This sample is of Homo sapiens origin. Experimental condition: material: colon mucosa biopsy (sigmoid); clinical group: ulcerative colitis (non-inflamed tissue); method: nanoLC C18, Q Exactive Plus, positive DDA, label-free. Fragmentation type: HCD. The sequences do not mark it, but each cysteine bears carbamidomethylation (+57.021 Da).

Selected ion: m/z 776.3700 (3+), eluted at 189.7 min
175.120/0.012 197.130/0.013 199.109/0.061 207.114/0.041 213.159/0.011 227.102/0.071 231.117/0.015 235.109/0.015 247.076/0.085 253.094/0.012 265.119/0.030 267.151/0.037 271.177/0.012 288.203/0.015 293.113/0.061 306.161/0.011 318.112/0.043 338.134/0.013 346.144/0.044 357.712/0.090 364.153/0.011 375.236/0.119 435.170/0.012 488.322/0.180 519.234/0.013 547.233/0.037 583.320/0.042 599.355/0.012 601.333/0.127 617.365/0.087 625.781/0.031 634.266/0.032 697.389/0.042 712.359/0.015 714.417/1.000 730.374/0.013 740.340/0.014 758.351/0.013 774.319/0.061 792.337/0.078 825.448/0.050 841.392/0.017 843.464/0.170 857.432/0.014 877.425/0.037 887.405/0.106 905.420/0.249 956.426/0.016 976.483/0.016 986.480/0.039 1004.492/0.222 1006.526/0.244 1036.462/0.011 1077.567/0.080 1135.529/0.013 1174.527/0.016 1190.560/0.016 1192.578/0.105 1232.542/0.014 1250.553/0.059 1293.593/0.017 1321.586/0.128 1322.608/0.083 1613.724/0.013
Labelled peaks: 199.109 int(EP-CO); 207.114 int(AY-CO); 213.159 int(LV); 227.102 int(EP); 231.117 int(VM); 235.109 int(AY); 247.076 int(MD); 253.094 int(DH); 265.119 b4-H2O²⁺; 267.151 a2; 271.177 y2-NH3; 288.203 y2; 293.113 int(YE); 318.112 int(MDA); 346.144 b6²⁺; 357.712 y6²⁺; 364.153 int(AYE); 375.236 y3; 488.322 y4; 519.234 a4; 547.233 b4; 583.320 int(PEISR); 599.355 y5-H2O; 617.365 y5; 625.781 b11²⁺; 634.266 b5; 697.389 y6-NH3; 714.417 y6; 774.319 b7-H2O; 792.337 b7; 825.448 y7-H2O; 843.464 y7; 877.425 a8; 887.405 b8-H2O; 905.420 b8; 986.480 b9-H2O; 1004.492 b9; 1006.526 y8; 1077.567 y9; 1135.529 b10; 1192.578 y10; 1232.542 b11-H2O; 1250.553 b11; 1293.593 a12; 1321.586 b12; 1613.724 b14
Candidate: FFDHSGTLVMDAYEPEISRL
Confidence: high
Calculated monoisotopic mass: 2326.0940 Da
Precursor error: -2.5 ppm
Intensity explained: 90%
Cleavages seen: 15 of 19
Protein: Signal peptidase complex subunit 2 (SPCS2, Q15005)
Measured neutral mass: 2326.088 Da